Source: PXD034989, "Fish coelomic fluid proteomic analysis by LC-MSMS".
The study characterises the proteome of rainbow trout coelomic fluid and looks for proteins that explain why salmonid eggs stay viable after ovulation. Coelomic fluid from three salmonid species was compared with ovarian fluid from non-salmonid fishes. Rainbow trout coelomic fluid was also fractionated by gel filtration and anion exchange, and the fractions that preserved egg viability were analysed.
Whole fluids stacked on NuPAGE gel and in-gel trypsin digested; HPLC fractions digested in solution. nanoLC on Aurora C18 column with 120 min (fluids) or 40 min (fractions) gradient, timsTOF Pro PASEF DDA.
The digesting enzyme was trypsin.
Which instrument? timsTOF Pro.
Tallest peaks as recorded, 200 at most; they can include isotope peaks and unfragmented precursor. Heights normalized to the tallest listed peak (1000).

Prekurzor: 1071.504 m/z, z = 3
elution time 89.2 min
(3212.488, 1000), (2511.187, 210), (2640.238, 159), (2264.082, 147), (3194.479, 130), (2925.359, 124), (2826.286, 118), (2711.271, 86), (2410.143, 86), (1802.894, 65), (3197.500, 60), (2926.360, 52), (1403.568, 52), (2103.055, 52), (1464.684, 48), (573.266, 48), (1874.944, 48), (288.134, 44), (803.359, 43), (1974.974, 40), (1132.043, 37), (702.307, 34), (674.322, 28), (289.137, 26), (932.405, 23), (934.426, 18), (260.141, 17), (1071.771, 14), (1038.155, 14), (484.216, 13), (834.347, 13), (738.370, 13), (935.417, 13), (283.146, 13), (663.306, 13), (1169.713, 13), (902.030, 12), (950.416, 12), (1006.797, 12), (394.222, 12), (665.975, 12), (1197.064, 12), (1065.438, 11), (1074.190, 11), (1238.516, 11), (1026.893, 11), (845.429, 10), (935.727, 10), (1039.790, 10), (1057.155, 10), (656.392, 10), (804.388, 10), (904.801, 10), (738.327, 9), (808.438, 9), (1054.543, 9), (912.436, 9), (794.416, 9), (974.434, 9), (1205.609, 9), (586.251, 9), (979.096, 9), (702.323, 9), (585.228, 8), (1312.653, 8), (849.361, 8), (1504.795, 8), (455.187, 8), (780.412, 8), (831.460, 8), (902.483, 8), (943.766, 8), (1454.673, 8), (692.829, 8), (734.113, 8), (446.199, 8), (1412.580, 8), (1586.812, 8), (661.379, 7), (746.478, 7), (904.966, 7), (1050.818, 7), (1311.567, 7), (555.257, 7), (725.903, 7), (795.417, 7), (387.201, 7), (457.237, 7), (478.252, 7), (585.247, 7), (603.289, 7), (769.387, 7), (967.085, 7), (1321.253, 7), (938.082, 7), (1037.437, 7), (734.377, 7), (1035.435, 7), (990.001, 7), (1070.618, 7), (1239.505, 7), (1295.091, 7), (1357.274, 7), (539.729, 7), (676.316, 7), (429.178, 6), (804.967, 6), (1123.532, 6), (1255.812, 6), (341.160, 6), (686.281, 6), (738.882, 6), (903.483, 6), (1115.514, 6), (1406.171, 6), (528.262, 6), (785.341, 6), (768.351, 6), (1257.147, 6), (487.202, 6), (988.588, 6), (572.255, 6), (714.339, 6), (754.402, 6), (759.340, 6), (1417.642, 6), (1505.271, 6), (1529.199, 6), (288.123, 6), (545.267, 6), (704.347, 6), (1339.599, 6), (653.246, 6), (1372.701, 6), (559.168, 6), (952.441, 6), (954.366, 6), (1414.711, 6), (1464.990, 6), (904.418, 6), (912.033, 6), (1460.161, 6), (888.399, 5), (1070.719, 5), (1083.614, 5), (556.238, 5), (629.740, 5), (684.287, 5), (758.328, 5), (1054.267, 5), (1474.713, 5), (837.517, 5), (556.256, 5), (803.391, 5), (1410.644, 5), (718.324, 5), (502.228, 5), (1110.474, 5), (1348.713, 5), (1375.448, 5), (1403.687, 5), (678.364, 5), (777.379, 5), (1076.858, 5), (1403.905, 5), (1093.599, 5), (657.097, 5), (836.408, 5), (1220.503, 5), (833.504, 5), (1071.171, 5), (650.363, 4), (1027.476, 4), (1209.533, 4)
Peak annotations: y5 at 650.363; y12 at 1403.687; y13 at 1474.713; y14^2 at 794.416; y17 at 1802.894; y19 at 1974.974; y20 at 2103.055; y21^2 at 1132.043; y22 at 2410.143; y23 at 2511.187; y24 at 2640.238; y25 at 2711.271; y26 at 2826.286; y27 at 2925.359; b2 at 288.134; b3 at 387.201; b4 at 502.228; b5 at 573.266; b6 at 702.307; b7 at 803.359; b8 at 950.416; b10 at 1238.516; y15-NH3^2 at 836.408; y21-NH3^2 at 1123.532; y22-NH3^2 at 1197.064; y27-NH3^2 at 1454.673; b4-H2O at 484.216; b5-H2O at 555.257; b7-H2O at 785.341; b8-H2O at 932.405; b10-H2O at 1220.503; a2 at 260.141; prec at 3212.488; b5-H2O M+1 at 556.256; y27 M+1 at 2926.360
Best hit: TWVDAETFC[+57.0215]QTAGGTLASIHSAEENTFLR, 90%
PTMs: carbamidomethylation on C9; Calculated mass: 3211.4880 Da; Backbone bonds with an ion: 14 of 28; Protein match: Galactose-specific lectin nattectin-like (LOC116060883, A0A8D0DBL5); Protein positions: 46-74; Precursor neutral mass: 3211.490 Da; Order not fixed by the main ion series: T1-W2, T11-A12, G13-T15, S18-E24, N25-R29